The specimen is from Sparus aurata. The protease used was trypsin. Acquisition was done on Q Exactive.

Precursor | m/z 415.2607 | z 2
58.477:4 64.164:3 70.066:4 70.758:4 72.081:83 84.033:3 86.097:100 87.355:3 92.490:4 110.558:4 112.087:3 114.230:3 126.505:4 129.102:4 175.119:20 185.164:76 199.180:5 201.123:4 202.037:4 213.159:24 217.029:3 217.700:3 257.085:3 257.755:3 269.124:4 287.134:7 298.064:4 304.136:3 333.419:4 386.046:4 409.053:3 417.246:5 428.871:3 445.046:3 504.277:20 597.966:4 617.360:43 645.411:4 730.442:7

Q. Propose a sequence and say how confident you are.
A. VLLSLER
Match probability: 0.95

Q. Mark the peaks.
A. {"72.081": "imm(V)", "86.097": "imm(L/I)", "112.087": "imm(R-NH3)", "175.119": "y1", "185.164": "a2", "201.123": "internal LS", "213.159": "b2", "287.134": "y2-NH3", "417.246": "y3", "504.277": "y4", "617.360": "y5", "730.442": "y6"}